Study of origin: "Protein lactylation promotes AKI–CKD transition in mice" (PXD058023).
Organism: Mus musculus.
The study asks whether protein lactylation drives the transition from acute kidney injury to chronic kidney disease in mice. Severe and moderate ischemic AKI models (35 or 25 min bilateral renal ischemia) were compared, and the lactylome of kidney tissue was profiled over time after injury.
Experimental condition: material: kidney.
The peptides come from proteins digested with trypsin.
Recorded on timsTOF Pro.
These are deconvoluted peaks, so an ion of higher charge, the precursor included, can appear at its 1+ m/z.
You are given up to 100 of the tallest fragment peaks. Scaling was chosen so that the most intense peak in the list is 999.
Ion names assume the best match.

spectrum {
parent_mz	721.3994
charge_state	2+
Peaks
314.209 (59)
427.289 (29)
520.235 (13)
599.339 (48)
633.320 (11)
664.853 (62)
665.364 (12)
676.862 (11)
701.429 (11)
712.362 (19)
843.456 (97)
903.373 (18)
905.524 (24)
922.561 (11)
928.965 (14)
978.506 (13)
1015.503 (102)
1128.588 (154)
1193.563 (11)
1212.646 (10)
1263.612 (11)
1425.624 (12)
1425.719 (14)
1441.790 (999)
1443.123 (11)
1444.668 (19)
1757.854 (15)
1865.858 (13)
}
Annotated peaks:
m/z 520.235: y4
m/z 633.320: y5
m/z 843.456: y7
m/z 1015.503: y9
m/z 1128.588: y10
m/z 664.853: y11^2
m/z 314.209: b2
m/z 427.289: b3
m/z 599.339: b5
m/z 922.561: b8
m/z 905.524: b8-NH3
m/z 1441.790: precursor
Candidates, best first:
1) IK[Lactyl]LGDPLLEDTR (very likely)
Modifications: lactylation on K2
Matched intensity: 88%
Backbone bonds with an ion: 6 of 11
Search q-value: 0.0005
Measured neutral mass: 1440.784 Da
Order not fixed by the main ion series: G4-D5, P6-L7, E9-R12